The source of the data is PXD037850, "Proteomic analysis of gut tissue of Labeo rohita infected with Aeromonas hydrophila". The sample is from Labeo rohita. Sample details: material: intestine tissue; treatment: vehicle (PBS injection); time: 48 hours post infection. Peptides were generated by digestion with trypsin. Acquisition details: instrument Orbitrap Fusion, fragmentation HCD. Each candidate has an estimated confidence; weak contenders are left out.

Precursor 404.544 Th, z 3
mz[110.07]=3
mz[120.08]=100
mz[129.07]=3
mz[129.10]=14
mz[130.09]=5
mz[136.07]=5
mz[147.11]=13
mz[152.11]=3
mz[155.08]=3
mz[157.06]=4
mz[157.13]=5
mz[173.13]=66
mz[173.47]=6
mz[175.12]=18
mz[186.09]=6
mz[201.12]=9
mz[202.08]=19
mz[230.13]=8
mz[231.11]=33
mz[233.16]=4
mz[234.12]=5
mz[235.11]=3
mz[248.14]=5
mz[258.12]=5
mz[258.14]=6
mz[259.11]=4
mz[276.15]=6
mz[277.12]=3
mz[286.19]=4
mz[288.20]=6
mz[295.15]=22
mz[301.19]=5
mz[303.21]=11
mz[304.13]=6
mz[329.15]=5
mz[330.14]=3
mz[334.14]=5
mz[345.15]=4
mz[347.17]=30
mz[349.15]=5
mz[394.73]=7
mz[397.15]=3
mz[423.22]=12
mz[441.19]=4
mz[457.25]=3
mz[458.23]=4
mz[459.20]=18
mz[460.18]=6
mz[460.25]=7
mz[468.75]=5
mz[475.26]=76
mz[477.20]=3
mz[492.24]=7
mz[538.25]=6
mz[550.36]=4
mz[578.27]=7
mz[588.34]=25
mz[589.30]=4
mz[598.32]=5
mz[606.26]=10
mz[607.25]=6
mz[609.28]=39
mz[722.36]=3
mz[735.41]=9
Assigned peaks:
* 147.11 = y1 +K
* 303.21 = y2 +R
* 152.11 = y2++
* 475.26 = y4 +GD
* 588.34 = y5 +L
* 735.41 = y6 +F
* 468.75 = y8++ +SN
* 477.20 = b4
* 129.10 = y1-H2O
* 130.09 = y1-NH3
* 286.19 = y2-NH3
* 457.25 = y4-H2O
* 458.23 = y4-NH3
* 258.12 = b2-H2O
* 259.11 = b2-NH3
* 345.15 = b3-H2O
* 459.20 = b4-H2O
* 460.18 = b4-NH3
* 606.26 = b5-H2O
* 248.14 = a2
* 202.08 = internal-SN
* 235.11 = internal-FS
* 329.15 = internal-GDR
* 349.15 = internal-FSN
* 120.08 = immonium F
First choice: QFSNFLGDRK (99%)
PTMs: none
Formula: C54H82N16O16
Theoretical neutral mass: 1210.6095 Da
Explained intensity: 49%
Bonds covered: 6 of 9
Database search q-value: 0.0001
Neutral mass: 1210.610 Da
Order not fixed by the main ion series: Q1-F2, S3-N4, G7-D8